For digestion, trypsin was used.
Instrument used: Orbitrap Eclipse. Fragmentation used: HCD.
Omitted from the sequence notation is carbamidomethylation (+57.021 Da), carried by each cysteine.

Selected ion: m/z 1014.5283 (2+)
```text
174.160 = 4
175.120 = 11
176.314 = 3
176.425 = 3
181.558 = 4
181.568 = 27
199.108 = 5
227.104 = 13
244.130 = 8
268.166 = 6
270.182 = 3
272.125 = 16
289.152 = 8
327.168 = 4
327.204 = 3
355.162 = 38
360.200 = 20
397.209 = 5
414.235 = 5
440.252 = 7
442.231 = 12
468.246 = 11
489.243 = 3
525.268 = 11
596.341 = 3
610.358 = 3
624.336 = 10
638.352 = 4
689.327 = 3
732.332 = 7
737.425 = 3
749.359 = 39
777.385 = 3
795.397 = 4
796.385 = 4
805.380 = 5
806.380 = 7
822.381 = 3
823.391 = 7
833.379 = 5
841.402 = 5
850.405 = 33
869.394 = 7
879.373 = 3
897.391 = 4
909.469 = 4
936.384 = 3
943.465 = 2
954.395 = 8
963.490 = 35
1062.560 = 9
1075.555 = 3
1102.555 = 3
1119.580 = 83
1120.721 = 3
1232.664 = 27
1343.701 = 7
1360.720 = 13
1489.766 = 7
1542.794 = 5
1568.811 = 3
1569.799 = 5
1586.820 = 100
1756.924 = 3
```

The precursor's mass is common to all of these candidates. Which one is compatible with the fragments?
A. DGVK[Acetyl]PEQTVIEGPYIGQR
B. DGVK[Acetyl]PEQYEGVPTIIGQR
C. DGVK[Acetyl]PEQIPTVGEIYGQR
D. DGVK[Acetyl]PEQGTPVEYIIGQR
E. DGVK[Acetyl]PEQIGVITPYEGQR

Best fit: E

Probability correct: 0.99
Fragment annotation: y1 +R = 175.120 | y3 +GQ = 360.200 | y4 +E = 489.243 | y6 +PY = 749.359 | y7 +T = 850.405 | y8 +I = 963.490 | y9 +V = 1062.560 | y10 +G = 1119.580 | y11 +I = 1232.664 | y12 +Q = 1360.720 | y13 +E = 1489.766 | y14 +P = 1586.820 | y15 +K[Acetyl] = 1756.924 | b3 +DGV = 272.125 | b4 +K[Acetyl] = 442.231 | b7 +PEQ = 796.385 | b8 +I = 909.469 | y6-NH3 = 732.332 | y7-NH3 = 833.379 | y10-NH3 = 1102.555 | y12-NH3 = 1343.701 | y14-H2O = 1568.811 | y14-NH3 = 1569.799 | a3 = 244.130 | a4 = 414.235 | int TP = 199.108 | int PE = 227.104 | int K[Acetyl]P = 268.166 | int VK[Acetyl] = 270.182 | int GVK[Acetyl] = 327.204 | int PEQ = 355.162 | int K[Acetyl]PE = 397.209 | int PEQI = 468.246 | int K[Acetyl]PEQ = 525.268 | int PEQIGV = 624.336